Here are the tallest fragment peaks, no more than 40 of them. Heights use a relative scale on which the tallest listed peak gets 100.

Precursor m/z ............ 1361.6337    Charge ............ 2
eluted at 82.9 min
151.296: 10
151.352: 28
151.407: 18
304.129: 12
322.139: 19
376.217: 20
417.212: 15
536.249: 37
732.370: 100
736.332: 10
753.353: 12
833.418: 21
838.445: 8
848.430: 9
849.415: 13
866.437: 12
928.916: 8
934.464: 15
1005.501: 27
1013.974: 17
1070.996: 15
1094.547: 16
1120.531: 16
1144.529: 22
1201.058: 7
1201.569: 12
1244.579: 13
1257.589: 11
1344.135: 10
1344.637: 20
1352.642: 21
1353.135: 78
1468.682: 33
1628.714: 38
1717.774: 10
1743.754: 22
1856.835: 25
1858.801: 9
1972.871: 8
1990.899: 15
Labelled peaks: 376.217 (y(4)); 536.249 (y(5)); 732.370 (y(7)); 833.418 (y(8)); 934.464 (y(9)); 1005.501 (y(10)); 1120.531 (y(11)); 1257.589 (y(12)); 1468.682 (y(14)); 1628.714 (y(15)); 1743.754 (y(16)); 1856.835 (y(17)); 928.916 (y(17)^2); 1013.974 (y(19)^2); 1070.996 (y(20)^2); 1144.529 (y(21)^2); 1201.058 (y(22)^2); 1244.579 (y(23)^2); 322.139 (b(3)); 753.353 (b(7)); 866.437 (b(8)); 1094.547 (b(10)); 1717.774 (b(15)); 1990.899 (b(18)); 304.129 (b(3)-18); 417.212 (b(4)-18); 736.332 (b(7)-17); 848.430 (b(8)-18); 849.415 (b(8)-17); 1972.871 (b(18)-18); 838.445 (a(8)); 1352.642 (precursor-18^2); 1353.135 (precursor-17^2); 1201.569 (y(22)^2 iso1)
Rank 1: AYSIFNGILDC[+57.0215]PNHDATTPVC[+57.0215]GTAK
Confidence: very high, 99%
Other contenders: none
PTMs: carbamidomethylation on C11 and carbamidomethylation on C21
Chemical formula: C117H180N32O39S2
Monoisotopic mass: 2721.2527 Da
Matched intensity: 88%
Neutral mass: 2721.253 Da

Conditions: Enzymatic digestion was performed using trypsin. The fragmentation method was HCD, and the measurements were made on Orbitrap Exploris 480.